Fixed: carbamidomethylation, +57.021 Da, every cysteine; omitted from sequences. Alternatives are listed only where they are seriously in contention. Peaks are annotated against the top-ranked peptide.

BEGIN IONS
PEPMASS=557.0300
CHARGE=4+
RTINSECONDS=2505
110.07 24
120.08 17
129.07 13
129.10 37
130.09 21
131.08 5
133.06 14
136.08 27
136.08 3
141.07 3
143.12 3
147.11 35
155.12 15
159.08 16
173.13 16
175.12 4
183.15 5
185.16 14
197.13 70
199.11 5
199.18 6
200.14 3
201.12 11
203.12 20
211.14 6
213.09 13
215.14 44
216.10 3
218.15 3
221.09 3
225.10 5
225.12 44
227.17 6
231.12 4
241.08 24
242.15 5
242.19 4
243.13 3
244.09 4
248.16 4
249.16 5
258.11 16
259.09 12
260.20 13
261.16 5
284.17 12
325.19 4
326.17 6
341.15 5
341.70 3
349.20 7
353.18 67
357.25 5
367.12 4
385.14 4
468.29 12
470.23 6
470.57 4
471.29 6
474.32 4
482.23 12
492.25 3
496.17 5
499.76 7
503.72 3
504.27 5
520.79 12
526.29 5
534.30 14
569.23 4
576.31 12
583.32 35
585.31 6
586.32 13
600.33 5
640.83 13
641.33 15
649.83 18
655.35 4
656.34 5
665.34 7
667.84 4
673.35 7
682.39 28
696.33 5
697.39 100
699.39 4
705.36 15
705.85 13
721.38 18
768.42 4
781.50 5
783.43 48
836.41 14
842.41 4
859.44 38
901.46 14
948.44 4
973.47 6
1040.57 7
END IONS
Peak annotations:
- y7, 783.43
- y1-H2O, 129.10
- y5, 583.32
- y1, 147.11
- y6, 682.39
- H immonium, 110.07
- y1-NH3, 130.09
- y12++, 649.83
- y12-H2O++ isotope, 641.33
- y12-H2O++, 640.83
- y13-NH3++, 705.85
- y4, 468.29
- y11-H2O++, 576.31
- y10++, 520.79
- y2, 284.17
- y10, 1040.57
- y11++, 585.31
- b3, 244.09
- y6++, 341.70
- a3, 216.10
ID: DGARRELQ[Deamidated]EESGLTVDALHK 65% / DGARRELQEESGLTVDALHK via the M+1 peak 20%
Precursor neutral mass: 2224.091 Da

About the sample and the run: Material from Homo sapiens was analysed. Peptide fragmentation: HCD.